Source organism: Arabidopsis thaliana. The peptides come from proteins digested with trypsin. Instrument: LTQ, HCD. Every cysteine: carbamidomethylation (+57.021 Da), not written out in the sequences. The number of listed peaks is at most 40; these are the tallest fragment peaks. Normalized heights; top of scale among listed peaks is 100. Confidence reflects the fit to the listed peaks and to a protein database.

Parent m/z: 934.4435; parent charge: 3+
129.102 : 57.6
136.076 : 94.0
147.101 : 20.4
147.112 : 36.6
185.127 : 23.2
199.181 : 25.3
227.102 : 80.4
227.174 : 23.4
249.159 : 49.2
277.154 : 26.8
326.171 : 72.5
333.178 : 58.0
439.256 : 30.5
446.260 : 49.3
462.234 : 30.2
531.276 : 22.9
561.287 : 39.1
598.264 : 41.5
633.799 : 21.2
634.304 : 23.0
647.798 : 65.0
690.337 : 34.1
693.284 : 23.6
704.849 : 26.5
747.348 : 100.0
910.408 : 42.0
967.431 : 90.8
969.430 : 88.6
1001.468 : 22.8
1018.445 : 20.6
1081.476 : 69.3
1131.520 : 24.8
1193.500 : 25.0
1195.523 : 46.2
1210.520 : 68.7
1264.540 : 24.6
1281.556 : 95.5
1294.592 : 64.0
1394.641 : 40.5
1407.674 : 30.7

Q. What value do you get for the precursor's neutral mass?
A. 2800.309 Da, calculated as (m/z − 1.00728) × 3.

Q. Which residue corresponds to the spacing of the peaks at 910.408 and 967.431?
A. The difference is 57.023, which corresponds to glycine (G), residue mass 57.021.

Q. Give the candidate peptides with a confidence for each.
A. YIKDNYGDPEVIIAENGYGEDLGEK 99%

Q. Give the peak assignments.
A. y1 +K at 147.112; y3 +GE at 333.178; y4 +L at 446.260; y5 +D at 561.287; y7 +GE at 747.348; y8 +Y at 910.408; y9 +G at 967.431; y10 +N at 1081.476; y11 +E at 1210.520; y12 +A at 1281.556; y13 +I at 1394.641; b2 +YI at 277.154; b8 at 969.430; b10 +PE at 1195.523; b10^2 at 598.264; b11 +V at 1294.592; b11^2 at 647.798; b12 +I at 1407.674; y1-H2O at 129.102; y11-NH3 at 1193.500; y12-NH3 at 1264.540; a2 at 249.159; IA internal at 185.127; II-CO internal at 199.181; PE internal at 227.102; II internal at 227.174; PEV internal at 326.171; PEVI internal at 439.256; immonium Y at 136.076

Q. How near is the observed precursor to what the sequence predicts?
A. By calculation the m/z is 934.4433, which means an error of +0.3 ppm.

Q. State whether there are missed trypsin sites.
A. The peptide has 1, after K3.